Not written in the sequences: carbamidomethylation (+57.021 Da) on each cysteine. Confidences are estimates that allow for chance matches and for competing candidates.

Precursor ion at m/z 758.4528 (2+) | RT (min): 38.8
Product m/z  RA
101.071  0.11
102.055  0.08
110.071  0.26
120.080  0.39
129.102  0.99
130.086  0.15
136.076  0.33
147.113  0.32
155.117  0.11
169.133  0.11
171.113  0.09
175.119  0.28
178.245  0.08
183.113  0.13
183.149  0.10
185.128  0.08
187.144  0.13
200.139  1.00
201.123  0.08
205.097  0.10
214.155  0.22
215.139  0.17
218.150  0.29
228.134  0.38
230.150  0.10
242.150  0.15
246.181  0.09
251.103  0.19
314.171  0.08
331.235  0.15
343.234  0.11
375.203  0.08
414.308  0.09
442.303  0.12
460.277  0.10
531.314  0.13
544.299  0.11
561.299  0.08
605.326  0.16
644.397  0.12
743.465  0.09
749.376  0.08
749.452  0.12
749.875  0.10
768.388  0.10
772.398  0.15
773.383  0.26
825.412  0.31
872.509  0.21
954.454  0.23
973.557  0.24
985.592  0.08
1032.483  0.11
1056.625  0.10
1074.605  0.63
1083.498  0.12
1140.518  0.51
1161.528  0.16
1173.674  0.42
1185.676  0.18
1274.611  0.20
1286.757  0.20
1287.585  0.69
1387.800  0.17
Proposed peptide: KTIVTTEVIAEIAK
Estimated confidence: confident, 99%
Not ruled out: nothing close
Calculated mass: 1514.8920 Da; Neutral mass: 1514.891 Da; Stretches of unproven order: none
Assignments:
| m/z | ion |
|---|---|
| 147.113 | y1 |
| 218.150 | y2 |
| 331.235 | y3 |
| 460.277 | y4 |
| 531.314 | y5 |
| 743.465 | y7 |
| 973.557 | y9 |
| 1074.605 | y10 |
| 1173.674 | y11 |
| 1286.757 | y12 |
| 1387.800 | y13 |
| 230.150 | b2 |
| 343.234 | b3 |
| 442.303 | b4 |
| 644.397 | b6 |
| 872.509 | b8 |
| 985.592 | b9 |
| 1056.625 | b10 |
| 1185.676 | b11 |
| 129.102 | y1-H2O |
| 130.086 | y1-NH3 |
| 200.139 | y2-H2O |
| 201.123 | y2-NH3 |
| 414.308 | a4 |
| 749.452 | prec-H2O++ |
| 314.171 | internal-IAE |
| 102.055 | imm(E) |

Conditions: Organism(s): Prevotella intermedia ATCC 25611 = DSM 20706. Sample conditions: strain: ATCC 25611; medium: brain-heart infusion and tryptic soy broth with hemin, vitamin K and cysteine; time: 24 h growth. Digestion: trypsin. Mass spectrometer used: Orbitrap Fusion Lumos.